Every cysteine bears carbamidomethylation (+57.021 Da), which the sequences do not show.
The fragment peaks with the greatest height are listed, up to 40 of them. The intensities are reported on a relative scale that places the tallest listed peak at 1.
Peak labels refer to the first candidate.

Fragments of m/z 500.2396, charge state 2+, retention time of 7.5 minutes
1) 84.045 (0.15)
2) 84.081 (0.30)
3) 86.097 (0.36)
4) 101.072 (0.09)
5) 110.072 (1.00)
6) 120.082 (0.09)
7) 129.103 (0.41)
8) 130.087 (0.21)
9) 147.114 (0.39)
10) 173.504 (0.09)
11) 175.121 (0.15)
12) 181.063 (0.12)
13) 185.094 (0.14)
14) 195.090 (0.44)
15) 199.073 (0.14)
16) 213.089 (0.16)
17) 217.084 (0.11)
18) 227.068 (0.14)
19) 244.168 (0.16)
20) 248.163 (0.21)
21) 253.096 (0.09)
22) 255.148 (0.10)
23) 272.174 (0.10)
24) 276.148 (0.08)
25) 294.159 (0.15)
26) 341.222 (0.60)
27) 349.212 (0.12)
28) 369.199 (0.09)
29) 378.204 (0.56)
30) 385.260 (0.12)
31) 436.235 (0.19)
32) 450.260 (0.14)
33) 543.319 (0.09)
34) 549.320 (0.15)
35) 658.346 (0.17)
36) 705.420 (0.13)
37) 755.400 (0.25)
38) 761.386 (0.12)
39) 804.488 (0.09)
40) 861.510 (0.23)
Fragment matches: y1 (147.11), y2 (244.17), y3 (341.22), y5 (543.32), y6 (658.35), y7 (755.40), y7²⁺ (378.20), y1-H2O (129.10), y1-NH3 (130.09), y7-H2O²⁺ (369.20), b2-H2O (227.07), a2 (217.08), E-H2O immonium (84.05), K-NH3 immonium (84.08)
Match: EDPDTTPPK
Estimated confidence: very high
Mods: none
Precursor error: +9.0 ppm
Share of listed intensity explained: 43%
Bond coverage: 6 of 8
Protein match: Argininosuccinate synthase (ARG1, P22768)
Protein positions: 195-203
Organism: Saccharomyces cerevisiae
Peptide ends: one end was not made by the enzyme

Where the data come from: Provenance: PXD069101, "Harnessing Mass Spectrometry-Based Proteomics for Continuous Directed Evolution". This one is from Saccharomyces cerevisiae. Conditions of this sample: method: nano C18 LC, Orbitrap Fusion DDA, label-free. Protease: trypsin. Method used for fragmentation: HCD.